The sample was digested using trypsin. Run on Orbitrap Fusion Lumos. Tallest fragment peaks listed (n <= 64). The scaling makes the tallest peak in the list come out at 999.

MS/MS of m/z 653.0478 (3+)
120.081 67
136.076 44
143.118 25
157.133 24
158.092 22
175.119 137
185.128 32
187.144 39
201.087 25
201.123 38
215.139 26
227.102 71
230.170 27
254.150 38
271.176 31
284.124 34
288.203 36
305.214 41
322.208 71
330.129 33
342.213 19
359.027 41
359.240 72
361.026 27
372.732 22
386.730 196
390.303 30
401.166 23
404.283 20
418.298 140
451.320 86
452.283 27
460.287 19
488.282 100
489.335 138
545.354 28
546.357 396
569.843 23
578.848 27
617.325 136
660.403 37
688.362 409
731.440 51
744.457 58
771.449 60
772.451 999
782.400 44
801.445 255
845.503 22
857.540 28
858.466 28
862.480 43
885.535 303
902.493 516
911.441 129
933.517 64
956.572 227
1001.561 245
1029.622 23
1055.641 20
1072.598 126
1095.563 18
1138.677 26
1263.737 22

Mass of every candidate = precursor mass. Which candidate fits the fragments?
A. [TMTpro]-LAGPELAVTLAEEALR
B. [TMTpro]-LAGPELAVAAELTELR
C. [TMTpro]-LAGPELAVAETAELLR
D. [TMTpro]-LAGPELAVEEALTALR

The answer is [TMTpro]-LAGPELAVTLAEEALR, option A. How many b and y ions does each candidate match? 17 for A, 12 for B, 12 for C and 14 for D.

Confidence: 0.99
Fragment ions: 157.13 -> int. LA-CO, 158.09 -> y1-NH3, 175.12 -> y1, 185.13 -> int. LA, 187.14 -> int. TL-CO, 201.09 -> int. AE, 201.12 -> int. VT, 215.14 -> int. TL, 227.10 -> int. PE, 271.18 -> y2-NH3, 284.12 -> int. GPE, 288.20 -> y2, 305.21 -> intact tag, 330.13 -> int. AEE, 342.21 -> y3-NH3, 359.24 -> y3, 390.30 -> a1, 401.17 -> int. AEEA, 418.30 -> b1, 488.28 -> y4, 489.34 -> b2, 546.36 -> b3, 617.33 -> y5, 688.36 -> y6, 744.46 -> a5, 772.45 -> b5, 801.45 -> y7, 857.54 -> a6, 885.54 -> b6, 902.49 -> y8, 956.57 -> b7, 1001.56 -> y9, 1055.64 -> b8, 1072.60 -> y10, 1138.68 -> b9-H2O